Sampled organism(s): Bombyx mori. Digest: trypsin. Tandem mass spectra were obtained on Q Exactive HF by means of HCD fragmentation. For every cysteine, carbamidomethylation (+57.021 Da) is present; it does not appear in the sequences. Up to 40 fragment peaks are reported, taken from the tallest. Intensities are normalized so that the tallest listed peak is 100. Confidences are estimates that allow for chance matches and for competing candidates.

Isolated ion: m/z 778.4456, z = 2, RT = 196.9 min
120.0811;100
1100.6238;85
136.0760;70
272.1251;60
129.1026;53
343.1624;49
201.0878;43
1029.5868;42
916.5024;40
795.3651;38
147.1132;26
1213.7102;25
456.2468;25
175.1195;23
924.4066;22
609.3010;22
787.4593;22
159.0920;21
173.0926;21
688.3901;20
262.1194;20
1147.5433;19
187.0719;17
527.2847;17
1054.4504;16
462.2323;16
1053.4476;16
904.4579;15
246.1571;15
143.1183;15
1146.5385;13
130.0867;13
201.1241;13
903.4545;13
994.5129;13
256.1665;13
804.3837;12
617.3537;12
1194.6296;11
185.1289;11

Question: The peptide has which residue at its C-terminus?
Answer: Lysine [K].

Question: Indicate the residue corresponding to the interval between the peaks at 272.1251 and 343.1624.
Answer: The peaks are 71.0373 apart, matching alanine (A) with residue mass 71.0371.

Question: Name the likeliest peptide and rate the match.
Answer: AEAAIALEVAEEIVK
Certainty: near certain, 99%

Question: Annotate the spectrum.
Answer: 147.1132 [y1], 617.3537 [y5], 688.3901 [y6], 787.4593 [y7], 916.5024 [y8], 1029.5868 [y9], 1100.6238 [y10], 1213.7102 [y11], 201.0878 [b2], 272.1251 [b3], 343.1624 [b4], 456.2468 [b5], 527.2847 [b6], 129.1026 [y1-H2O], 130.0867 [y1-NH3], 173.0926 [a2], 185.1289 [AI internal], 256.1665 [AAI internal]

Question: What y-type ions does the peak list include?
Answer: y1, y5, y6, y7, y8, y9, y10 and y11.

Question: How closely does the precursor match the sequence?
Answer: Computed m/z 778.4325, giving +16.8 ppm error.

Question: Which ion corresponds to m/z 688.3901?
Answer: Peak at m/z 688.3901, assigned y6: the last 6 residues (AEEIVK), charge 1+.

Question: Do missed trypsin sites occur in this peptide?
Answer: No missed cleavages.